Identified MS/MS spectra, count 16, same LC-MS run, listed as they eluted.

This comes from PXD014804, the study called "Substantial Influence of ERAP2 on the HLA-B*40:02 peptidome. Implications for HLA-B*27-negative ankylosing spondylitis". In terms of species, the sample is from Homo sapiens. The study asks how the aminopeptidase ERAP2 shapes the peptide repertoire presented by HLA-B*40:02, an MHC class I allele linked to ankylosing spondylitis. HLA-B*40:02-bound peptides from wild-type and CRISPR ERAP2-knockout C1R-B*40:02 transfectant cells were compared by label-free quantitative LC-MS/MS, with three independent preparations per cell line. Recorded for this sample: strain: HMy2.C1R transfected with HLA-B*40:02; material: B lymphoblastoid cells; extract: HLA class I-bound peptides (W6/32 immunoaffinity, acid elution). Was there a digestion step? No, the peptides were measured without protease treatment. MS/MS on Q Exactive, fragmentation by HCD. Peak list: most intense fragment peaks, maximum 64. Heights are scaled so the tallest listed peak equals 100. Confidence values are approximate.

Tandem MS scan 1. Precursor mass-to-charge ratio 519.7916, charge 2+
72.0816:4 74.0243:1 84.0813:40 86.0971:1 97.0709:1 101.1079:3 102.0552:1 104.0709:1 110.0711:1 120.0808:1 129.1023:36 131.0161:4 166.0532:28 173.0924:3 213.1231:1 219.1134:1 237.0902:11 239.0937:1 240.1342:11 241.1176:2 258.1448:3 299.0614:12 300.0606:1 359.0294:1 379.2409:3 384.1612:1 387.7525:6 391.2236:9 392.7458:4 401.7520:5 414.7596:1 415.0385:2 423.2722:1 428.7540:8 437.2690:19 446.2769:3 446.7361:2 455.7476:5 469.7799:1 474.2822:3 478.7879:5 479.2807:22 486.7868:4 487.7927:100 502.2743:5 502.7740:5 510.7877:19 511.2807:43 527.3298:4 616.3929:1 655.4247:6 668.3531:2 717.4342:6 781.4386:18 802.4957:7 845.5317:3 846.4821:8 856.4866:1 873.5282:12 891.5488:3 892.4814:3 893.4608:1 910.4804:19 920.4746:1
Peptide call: KEIRKFAM[Oxidation], 0.99
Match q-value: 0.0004
Precursor neutral mass: 1037.569 Da
Peak labels: 84.08 immonium K-NH3 | 86.10 immonium L/I | 101.11 a1 | 102.06 immonium E | 120.08 immonium F | 166.05 y1 | 173.09 y2-CH4SO | 219.11 int FA | 237.09 y2 | 240.13 b2-H2O | 241.12 b2-NH3 | 258.14 b2 | 384.16 y3 | 391.22 y6(2+) | 392.75 b6-H2O(2+) | 401.75 b6(2+) | 428.75 b7-NH3(2+) | 437.27 b7(2+) | 446.74 y7-H2O(2+) | 455.75 y7(2+) | 487.79 precursor-CH4SO(2+) | 510.79 precursor-H2O(2+) | 511.28 precursor-NH3(2+) | 527.33 b4 | 655.42 b5 | 668.35 y5 | 781.44 y6 | 802.50 b6 | 845.53 a7 | 846.48 y7-CH4SO | 873.53 b7 | 893.46 y7-NH3 | 910.48 y7

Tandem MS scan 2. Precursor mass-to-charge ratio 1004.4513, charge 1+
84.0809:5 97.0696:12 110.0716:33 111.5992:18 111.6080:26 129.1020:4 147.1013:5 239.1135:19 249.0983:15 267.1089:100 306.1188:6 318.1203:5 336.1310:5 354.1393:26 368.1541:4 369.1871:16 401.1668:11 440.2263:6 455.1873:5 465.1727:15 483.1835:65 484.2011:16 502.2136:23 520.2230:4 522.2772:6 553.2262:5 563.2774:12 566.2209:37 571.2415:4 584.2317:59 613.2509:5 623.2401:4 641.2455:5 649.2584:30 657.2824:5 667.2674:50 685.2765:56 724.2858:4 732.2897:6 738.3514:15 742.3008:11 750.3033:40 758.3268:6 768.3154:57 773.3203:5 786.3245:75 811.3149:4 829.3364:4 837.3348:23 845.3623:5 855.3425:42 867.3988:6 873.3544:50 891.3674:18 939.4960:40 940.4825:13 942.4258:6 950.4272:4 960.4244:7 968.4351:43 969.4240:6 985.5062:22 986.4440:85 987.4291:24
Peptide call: HESETTTSL, 0.99
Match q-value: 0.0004
Precursor neutral mass: 1003.444 Da
Peak labels: 110.07 immonium H | 239.11 a2 | 267.11 b2 | 354.14 b3 | 455.19 a4 | 465.17 b4-H2O | 483.18 b4 | 522.28 y5 | 566.22 b5-H2O | 584.23 b5 | 657.28 a6 | 667.27 b6-H2O | 685.28 b6 | 738.35 y7 | 758.33 a7 | 768.32 b7-H2O | 786.32 b7 | 845.36 a8 | 855.34 b8-H2O | 867.40 y8 | 873.35 b8 | 986.44 precursor-H2O | 987.43 precursor-NH3

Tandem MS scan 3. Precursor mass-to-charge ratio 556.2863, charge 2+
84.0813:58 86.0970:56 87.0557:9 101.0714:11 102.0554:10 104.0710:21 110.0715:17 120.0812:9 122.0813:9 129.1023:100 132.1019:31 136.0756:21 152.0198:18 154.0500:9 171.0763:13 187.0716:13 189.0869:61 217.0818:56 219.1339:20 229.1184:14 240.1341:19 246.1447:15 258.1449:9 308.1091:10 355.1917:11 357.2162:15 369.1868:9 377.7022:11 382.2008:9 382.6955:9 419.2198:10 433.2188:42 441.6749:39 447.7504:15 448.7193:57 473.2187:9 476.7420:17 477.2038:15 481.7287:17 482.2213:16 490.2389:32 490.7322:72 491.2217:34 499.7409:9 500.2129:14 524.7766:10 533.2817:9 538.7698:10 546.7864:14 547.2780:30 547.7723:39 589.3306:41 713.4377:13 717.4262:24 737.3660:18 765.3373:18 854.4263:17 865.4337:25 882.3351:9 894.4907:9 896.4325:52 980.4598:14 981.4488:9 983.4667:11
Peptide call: KETEKNYSL, 0.90
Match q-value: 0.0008
Precursor neutral mass: 1110.558 Da
Peak labels: 84.08 immonium K-NH3 | 86.10 immonium L/I | 87.06 immonium N | 102.06 immonium E | 132.10 y1 | 136.08 immonium Y | 219.13 y2 | 240.13 b2-H2O | 258.14 b2 | 382.20 y3 | 481.73 b8-H2O(2+) | 482.22 b8-NH3(2+) | 547.28 precursor-H2O(2+) | 547.77 precursor-NH3(2+) | 854.43 y7 | 980.46 b8 | 983.47 y8

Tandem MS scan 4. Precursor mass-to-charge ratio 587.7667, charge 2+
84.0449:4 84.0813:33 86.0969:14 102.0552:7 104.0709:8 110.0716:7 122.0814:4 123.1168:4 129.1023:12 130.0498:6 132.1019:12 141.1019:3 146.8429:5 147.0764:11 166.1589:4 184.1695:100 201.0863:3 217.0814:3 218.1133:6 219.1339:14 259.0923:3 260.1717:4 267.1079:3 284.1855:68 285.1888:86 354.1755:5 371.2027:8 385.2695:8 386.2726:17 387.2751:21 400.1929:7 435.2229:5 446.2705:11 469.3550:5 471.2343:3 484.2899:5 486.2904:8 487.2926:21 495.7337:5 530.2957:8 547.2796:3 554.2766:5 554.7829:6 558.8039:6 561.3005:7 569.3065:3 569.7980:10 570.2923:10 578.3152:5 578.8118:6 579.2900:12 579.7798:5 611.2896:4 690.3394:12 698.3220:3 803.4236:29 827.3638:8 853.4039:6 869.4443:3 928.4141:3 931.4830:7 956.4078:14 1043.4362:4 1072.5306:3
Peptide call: RENPGGSEESL, 0.90
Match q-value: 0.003
Precursor neutral mass: 1173.519 Da
Peak labels: 84.04 immonium E-H2O | 86.10 immonium L/I | 102.06 immonium E | 132.10 y1 | 219.13 y2 | 400.19 b3 | 611.29 b6 | 698.32 b7 | 827.36 b8 | 928.41 a9 | 956.41 b9 | 1043.44 b10

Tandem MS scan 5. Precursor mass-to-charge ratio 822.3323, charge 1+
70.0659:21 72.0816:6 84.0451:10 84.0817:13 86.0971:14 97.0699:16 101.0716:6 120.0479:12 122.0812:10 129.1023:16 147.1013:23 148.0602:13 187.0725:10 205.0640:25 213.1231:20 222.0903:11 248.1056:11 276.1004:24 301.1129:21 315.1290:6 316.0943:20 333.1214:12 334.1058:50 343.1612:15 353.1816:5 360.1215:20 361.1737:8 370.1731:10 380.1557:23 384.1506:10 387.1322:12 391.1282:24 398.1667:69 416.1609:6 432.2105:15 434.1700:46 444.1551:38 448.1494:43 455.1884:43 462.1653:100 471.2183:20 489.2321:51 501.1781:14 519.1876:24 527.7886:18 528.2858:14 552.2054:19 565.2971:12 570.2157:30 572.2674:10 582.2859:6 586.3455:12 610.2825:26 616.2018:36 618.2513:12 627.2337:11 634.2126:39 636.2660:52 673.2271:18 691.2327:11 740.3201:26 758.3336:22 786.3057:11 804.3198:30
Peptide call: GEM[Oxidation]GAGDGL, 0.99
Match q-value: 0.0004
Precursor neutral mass: 821.325 Da
Peak labels: 84.05 immonium E-H2O | 86.10 immonium L/I | 187.07 b2 | 205.06 int M[Oxidation]G | 276.10 int M[Oxidation]GA | 301.11 int GAGD | 333.12 int M[Oxidation]GAG | 334.11 b3 | 343.16 y4-H2O | 361.17 y4 | 391.13 b4 | 398.17 b5-CH4SO | 432.21 y5 | 434.17 a5 | 444.16 b5-H2O | 455.19 b6-CH4SO | 462.17 b5 | 471.22 y6-H2O | 489.23 y6 | 501.18 b6-H2O | 519.19 b6 | 570.22 b7-CH4SO | 572.27 y7-CH4SO | 616.20 b7-H2O | 618.25 y7-H2O | 627.23 b8-CH4SO | 634.21 b7 | 636.27 y7 | 673.23 b8-H2O | 691.23 b8 | 758.33 precursor-CH4SO | 804.32 precursor-H2O

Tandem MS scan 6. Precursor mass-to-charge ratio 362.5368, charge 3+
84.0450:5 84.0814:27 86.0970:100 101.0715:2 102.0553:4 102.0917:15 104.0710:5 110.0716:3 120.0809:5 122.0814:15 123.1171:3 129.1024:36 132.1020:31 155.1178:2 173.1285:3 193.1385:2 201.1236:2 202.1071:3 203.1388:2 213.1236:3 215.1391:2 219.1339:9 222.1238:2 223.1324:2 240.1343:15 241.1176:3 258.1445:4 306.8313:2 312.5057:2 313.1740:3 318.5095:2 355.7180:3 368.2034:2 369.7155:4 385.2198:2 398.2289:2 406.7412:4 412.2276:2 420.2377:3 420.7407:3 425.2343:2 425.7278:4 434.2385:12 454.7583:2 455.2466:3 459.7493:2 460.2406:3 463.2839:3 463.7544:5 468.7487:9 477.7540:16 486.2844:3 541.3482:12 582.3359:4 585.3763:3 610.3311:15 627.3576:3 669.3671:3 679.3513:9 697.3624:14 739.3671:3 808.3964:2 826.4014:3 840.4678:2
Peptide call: KEPNRLESL, 0.99
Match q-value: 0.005
Precursor neutral mass: 1084.589 Da
Peak labels: 84.05 immonium E-H2O | 84.08 immonium K-NH3 | 86.10 immonium L/I | 102.06 immonium E | 132.10 y1 | 201.12 y2-H2O | 219.13 y2 | 240.13 b2-H2O | 241.12 b2-NH3 | 258.14 b2 | 313.17 b5(2+) | 368.20 int PNR | 369.72 b6(2+) | 425.23 b7-H2O(2+) | 425.73 b7-NH3(2+) | 434.24 b7(2+) | 468.75 b8-H2O(2+) | 477.75 b8(2+) | 610.33 int PNRLE | 697.36 int PNRLES

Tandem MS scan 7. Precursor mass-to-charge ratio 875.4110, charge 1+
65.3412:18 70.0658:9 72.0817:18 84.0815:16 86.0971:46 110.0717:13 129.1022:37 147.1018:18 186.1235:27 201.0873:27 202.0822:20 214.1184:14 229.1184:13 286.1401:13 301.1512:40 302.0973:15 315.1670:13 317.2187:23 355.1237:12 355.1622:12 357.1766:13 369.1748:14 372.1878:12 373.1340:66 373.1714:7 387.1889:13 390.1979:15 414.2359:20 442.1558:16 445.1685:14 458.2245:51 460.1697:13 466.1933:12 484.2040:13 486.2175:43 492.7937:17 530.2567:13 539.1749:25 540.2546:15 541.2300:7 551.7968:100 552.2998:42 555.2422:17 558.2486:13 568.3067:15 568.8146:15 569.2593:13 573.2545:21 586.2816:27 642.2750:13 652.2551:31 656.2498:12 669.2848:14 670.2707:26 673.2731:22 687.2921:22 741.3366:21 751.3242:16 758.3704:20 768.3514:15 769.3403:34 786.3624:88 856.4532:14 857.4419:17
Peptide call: AEGDISNVA, 0.99
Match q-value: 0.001
Precursor neutral mass: 874.404 Da
Peak labels: 72.08 immonium V | 86.10 immonium L/I | 201.09 b2 | 286.14 int GDI | 301.15 int SNV | 302.10 int EGD | 315.17 int ISN | 355.12 b4-H2O | 372.19 y4-H2O | 373.13 b4 | 373.17 y4-NH3 | 390.20 y4 | 414.24 int ISNV | 458.22 a5 | 486.22 b5 | 555.24 b6-H2O | 573.25 b6 | 669.28 b7-H2O | 670.27 b7-NH3 | 687.29 b7 | 758.37 a8 | 768.35 b8-H2O | 769.34 b8-NH3 | 786.36 b8

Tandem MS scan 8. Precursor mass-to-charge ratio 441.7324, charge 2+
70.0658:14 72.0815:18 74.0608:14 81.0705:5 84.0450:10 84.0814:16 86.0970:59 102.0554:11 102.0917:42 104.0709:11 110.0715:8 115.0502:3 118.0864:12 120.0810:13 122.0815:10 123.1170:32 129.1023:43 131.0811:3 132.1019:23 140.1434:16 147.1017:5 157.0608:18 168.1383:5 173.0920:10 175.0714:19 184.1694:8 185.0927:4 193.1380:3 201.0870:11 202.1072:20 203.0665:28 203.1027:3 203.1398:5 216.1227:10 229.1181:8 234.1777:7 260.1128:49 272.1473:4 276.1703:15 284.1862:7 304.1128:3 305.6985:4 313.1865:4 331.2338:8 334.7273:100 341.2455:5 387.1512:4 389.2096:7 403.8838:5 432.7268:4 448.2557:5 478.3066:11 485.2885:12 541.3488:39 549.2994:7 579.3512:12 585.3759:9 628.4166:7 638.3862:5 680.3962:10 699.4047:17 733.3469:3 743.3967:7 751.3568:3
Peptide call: SDTTFKAL, 0.99
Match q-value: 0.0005
Precursor neutral mass: 881.450 Da
Peak labels: 74.06 immonium T | 84.08 immonium K-NH3 | 86.10 immonium L/I | 120.08 immonium F | 132.10 y1 | 175.07 a2 | 203.07 b2 | 203.14 y2 | 304.11 b3 | 331.23 y3 | 387.15 b4-H2O | 389.21 y7-H2O(2+) | 432.73 precursor-H2O(2+) | 448.26 int TFKA | 478.31 y4 | 579.35 y5 | 680.40 y6 | 733.35 b7-H2O | 751.36 b7

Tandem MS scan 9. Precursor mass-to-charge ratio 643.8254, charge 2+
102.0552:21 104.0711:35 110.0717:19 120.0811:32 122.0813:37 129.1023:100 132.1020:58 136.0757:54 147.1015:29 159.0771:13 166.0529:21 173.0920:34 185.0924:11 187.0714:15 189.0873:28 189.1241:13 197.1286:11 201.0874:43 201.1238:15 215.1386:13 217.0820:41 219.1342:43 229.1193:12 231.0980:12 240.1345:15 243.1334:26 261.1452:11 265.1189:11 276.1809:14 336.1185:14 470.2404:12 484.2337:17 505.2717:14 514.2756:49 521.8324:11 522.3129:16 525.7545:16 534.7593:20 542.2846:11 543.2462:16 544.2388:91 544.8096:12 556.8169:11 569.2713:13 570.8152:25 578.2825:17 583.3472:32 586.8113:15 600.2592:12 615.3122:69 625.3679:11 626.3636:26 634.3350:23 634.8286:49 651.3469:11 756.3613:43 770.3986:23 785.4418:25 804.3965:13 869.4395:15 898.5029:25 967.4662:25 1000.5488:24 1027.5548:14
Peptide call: KERDQFYTSL, 0.90
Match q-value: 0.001
Precursor neutral mass: 1285.636 Da
Peak labels: 102.06 immonium E | 120.08 immonium F | 132.10 y1 | 136.08 immonium Y | 201.12 y2-H2O | 219.13 y2 | 240.13 b2-H2O | 484.23 b7(2+) | 525.75 b8-H2O(2+) | 534.76 b8(2+) | 569.27 b9-H2O(2+) | 578.28 b9(2+) | 804.40 b6 | 967.47 b7

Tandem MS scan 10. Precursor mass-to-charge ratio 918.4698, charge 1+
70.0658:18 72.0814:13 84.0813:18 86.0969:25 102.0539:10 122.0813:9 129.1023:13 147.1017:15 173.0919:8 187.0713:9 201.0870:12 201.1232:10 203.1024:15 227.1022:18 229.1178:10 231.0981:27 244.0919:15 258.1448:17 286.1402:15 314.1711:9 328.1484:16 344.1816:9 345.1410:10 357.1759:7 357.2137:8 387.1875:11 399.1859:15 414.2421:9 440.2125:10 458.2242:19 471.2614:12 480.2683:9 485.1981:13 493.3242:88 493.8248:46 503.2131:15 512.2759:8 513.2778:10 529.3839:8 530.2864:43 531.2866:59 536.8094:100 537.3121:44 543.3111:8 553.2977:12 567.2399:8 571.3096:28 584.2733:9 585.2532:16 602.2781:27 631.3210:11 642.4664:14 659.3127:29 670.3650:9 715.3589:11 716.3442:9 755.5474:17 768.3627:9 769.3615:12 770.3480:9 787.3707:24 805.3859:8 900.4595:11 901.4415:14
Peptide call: KEASGWQL, 0.90
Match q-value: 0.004
Precursor neutral mass: 917.463 Da
Peak labels: 84.08 immonium K-NH3 | 86.10 immonium L/I | 102.05 immonium E | 258.14 b2 | 399.19 b4-NH3 | 631.32 a6 | 659.31 b6 | 769.36 b7-H2O | 770.35 b7-NH3 | 787.37 b7 | 900.46 precursor-H2O | 901.44 precursor-NH3

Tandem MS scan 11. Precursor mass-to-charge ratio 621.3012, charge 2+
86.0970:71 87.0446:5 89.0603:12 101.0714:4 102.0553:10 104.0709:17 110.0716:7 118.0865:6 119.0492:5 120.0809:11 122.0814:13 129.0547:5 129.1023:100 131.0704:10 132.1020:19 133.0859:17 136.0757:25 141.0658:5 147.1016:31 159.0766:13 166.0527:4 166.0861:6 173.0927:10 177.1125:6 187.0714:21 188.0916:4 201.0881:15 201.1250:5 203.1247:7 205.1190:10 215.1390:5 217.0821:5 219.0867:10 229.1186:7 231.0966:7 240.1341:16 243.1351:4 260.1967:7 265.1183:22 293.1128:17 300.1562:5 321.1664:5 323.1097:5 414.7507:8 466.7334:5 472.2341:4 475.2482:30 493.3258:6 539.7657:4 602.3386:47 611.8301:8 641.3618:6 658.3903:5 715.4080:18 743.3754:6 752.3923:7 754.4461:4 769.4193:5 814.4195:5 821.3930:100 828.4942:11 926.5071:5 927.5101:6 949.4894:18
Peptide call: YEKPERWSF, 0.99
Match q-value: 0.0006
Precursor neutral mass: 1240.588 Da
Peak labels: 102.06 immonium E | 120.08 immonium F | 136.08 immonium Y | 166.09 y1 | 265.12 a2 | 293.11 b2 | 466.73 y7-NH3(2+) | 475.25 y7(2+) | 539.77 y8(2+) | 821.39 y6 | 949.49 y7

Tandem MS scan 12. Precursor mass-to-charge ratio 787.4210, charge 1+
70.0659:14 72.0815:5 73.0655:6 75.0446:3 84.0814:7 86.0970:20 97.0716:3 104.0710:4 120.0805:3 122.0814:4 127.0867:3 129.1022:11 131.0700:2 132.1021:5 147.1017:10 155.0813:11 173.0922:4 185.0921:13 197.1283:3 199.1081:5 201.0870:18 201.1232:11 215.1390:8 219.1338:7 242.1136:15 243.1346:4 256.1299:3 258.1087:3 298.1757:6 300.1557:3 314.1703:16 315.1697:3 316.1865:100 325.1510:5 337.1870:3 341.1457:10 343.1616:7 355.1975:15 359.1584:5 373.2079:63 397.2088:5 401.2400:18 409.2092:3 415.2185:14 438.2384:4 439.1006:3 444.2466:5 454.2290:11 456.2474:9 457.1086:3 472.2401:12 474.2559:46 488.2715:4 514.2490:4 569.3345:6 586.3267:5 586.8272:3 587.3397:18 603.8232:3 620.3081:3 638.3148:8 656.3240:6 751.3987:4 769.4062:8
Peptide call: AELTGPSL, 0.99
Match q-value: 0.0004
Precursor neutral mass: 786.414 Da
Peak labels: 70.07 immonium P | 86.10 immonium L/I | 127.09 int GP-CO | 132.10 y1 | 155.08 int GP | 173.09 a2 | 185.09 int PS | 197.13 int LT-H2O | 201.09 b2 | 201.12 y2-H2O | 215.14 int LT | 219.13 y2 | 242.11 int GPS | 243.13 int EL | 256.13 int TGP | 298.18 y3-H2O | 314.17 b3 | 316.19 y3 | 343.16 int TGPS | 355.20 y4-H2O | 373.21 y4 | 397.21 b4-H2O | 415.22 b4 | 444.25 a5 | 454.23 b5-H2O | 456.25 y5-H2O | 472.24 b5 | 474.26 y5 | 569.33 y6-H2O | 587.34 y6 | 638.31 b7-H2O | 656.32 b7 | 769.41 precursor-H2O

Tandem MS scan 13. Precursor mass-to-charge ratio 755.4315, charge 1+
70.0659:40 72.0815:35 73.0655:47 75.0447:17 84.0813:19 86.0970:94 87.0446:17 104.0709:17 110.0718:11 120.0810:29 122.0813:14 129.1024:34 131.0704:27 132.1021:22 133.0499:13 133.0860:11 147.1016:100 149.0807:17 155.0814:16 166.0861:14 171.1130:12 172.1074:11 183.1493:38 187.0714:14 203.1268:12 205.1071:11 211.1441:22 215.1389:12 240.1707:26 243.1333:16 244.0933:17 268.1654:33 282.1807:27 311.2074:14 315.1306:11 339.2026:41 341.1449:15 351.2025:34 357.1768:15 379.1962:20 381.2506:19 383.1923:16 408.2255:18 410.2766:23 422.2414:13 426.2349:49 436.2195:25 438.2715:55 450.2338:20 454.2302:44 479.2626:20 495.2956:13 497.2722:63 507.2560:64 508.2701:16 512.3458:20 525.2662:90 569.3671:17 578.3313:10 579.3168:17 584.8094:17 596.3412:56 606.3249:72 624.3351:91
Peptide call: GEGPIAVI, 0.99
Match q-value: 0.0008
Precursor neutral mass: 754.424 Da
Peak labels: 70.07 immonium P | 72.08 immonium V | 86.10 immonium L/I | 132.10 y1 | 187.07 b2 | 244.09 b3 | 268.17 int GPI | 282.18 int PIA | 339.20 int GPIA | 341.14 b4 | 381.25 int PIAV | 426.23 a5 | 436.22 b5-H2O | 454.23 b5 | 497.27 a6 | 507.26 b6-H2O | 512.35 y5 | 525.27 b6 | 569.37 y6 | 596.34 a7 | 606.32 b7-H2O | 624.34 b7

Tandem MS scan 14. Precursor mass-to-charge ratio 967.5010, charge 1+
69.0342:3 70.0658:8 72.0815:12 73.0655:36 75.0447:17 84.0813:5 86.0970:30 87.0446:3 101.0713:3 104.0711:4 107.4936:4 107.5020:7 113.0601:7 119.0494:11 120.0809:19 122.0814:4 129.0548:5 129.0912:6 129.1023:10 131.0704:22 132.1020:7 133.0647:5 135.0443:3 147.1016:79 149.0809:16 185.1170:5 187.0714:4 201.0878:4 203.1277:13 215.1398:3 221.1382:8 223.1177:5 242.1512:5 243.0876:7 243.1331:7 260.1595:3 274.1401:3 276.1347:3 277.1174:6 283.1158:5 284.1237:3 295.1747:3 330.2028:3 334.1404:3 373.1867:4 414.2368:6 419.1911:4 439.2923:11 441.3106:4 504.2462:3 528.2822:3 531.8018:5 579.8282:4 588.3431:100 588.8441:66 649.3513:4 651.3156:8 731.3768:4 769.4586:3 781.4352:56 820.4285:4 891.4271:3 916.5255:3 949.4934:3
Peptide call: ADFGLARAF, 0.98
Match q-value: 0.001
Precursor neutral mass: 966.494 Da
Peak labels: 86.10 immonium L/I | 120.08 immonium F | 187.07 b2 | 334.14 b3 | 504.25 b5 | 731.38 b7 | 781.44 y7 | 949.49 precursor-H2O

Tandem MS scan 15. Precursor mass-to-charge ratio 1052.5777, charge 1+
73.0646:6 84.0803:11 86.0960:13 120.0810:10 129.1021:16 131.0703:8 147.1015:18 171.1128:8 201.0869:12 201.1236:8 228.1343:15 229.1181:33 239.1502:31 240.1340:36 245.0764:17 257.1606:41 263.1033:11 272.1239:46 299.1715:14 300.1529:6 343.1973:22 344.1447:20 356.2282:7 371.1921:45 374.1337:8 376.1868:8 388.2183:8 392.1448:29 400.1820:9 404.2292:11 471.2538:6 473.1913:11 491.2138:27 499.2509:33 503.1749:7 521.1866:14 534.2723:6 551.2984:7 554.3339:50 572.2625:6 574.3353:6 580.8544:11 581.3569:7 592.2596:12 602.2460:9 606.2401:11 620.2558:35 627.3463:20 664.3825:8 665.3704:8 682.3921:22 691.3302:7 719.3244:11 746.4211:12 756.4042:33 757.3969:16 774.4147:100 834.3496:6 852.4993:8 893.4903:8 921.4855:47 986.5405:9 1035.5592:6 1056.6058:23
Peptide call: AEAVQKFFL, 0.99
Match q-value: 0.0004
Precursor neutral mass: 1051.570 Da
Peak labels: 84.08 immonium K-NH3 | 86.10 immonium L/I | 120.08 immonium F | 171.11 int AV | 201.09 b2 | 228.13 int VQ | 257.16 int QK | 272.12 b3 | 299.17 int AVQ | 300.15 int EAV | 343.20 a4 | 356.23 int VQK | 371.19 b4 | 404.23 int QKF | 471.25 a5 | 499.25 b5 | 551.30 int QKFF | 554.33 y4 | 627.35 b6 | 665.37 y5-NH3 | 682.39 y5 | 746.42 a7 | 756.40 b7-H2O | 774.41 b7 | 852.50 y7 | 893.49 a8 | 921.49 b8 | 1035.56 precursor-NH3
Looks chimeric with: VEFDEVDSL [z=1] - 229.12 b2 | 376.19 b3 | 491.21 b4 | 620.26 b5 | 719.32 b6 | 834.35 b7

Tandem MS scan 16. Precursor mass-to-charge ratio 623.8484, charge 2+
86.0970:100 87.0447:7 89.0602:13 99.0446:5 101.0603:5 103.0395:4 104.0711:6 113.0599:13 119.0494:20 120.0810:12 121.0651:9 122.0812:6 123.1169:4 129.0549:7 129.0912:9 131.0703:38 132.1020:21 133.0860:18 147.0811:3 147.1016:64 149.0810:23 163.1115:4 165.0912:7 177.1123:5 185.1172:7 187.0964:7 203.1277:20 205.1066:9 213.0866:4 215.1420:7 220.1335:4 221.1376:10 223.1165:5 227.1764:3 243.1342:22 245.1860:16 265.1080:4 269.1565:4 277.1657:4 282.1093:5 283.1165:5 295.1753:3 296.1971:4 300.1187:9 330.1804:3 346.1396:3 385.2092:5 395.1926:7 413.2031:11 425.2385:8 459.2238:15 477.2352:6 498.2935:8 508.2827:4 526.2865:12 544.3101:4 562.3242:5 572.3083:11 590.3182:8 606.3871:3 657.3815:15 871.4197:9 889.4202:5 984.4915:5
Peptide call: IEFSIPDSLLI, 0.99
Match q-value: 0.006
Precursor neutral mass: 1245.682 Da
Peak labels: 86.10 immonium L/I | 120.08 immonium F | 132.10 y1 | 215.14 a2 | 227.18 y2-H2O | 243.13 b2 | 245.19 y2 | 282.11 int PDS-H2O | 300.12 int PDS | 413.20 int SIPD | 459.22 b4-H2O | 477.24 b4 | 526.29 int PDSLL | 562.32 a5 | 572.31 b5-H2O | 590.32 b5 | 657.38 y6 | 871.42 b8-H2O